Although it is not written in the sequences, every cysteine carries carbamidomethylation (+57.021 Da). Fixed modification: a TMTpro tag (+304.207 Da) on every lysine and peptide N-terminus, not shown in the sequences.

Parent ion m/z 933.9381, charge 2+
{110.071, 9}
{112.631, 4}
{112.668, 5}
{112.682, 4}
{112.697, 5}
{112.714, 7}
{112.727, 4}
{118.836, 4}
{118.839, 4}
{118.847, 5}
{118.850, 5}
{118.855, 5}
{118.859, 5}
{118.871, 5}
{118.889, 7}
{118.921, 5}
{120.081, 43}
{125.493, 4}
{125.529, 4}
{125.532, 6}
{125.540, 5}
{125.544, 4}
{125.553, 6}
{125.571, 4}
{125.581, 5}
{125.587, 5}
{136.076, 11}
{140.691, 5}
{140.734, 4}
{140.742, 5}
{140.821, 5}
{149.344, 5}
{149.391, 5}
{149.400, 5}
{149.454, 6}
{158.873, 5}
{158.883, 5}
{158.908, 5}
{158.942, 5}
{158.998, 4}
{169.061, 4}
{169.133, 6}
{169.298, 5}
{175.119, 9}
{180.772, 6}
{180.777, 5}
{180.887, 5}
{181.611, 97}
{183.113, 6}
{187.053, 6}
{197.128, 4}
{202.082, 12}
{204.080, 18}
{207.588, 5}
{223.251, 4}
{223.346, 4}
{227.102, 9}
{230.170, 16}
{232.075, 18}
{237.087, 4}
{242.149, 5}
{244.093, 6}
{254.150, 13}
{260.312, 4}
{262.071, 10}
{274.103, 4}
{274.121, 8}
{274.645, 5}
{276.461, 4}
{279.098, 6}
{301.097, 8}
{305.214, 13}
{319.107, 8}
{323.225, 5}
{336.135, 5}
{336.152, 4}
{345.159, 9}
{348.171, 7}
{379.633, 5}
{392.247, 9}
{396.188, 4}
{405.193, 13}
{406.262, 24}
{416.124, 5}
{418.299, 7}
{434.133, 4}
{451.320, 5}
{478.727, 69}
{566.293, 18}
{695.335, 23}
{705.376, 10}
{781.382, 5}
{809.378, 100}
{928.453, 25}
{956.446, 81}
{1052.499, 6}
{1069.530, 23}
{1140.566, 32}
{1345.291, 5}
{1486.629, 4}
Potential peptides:
1. TCENFLALCASNY (99%)
Elemental formula: C74[13C]7H124N18[15N]2O26S2
Monoisotopic mass: 1865.8613 Da
Share of listed intensity explained: 40%
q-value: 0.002
Protein: Peptidyl-prolyl cis-trans isomerase-like 3 (PPIL3, Q9H2H8)
Location: 24-36
Organism: Homo sapiens
Cleavage: one end was not made by the enzyme
Residues whose order the peaks leave open: L8-Y13
Assignments: 120.081 is F immonium; 136.076 is Y immonium; 279.098 is y2-NH3; 301.097 is int CAS-H2O; 305.214 is cleaved tag; 319.107 is int CAS; 345.159 is int ALC; 406.262 is b1; 566.293 is b2; 695.335 is b3; 781.382 is a4; 809.378 is b4; 928.453 is a5; 956.446 is b5; 1052.499 is b6-NH3; 1069.530 is b6; 1140.566 is b7

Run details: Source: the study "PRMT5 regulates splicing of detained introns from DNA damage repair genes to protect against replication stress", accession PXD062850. Species of origin: Homo sapiens. Conditions of this sample: material: Merkel cell carcinoma cells. Proteolytic enzyme: trypsin. Run on Orbitrap Eclipse, fragmented with HCD.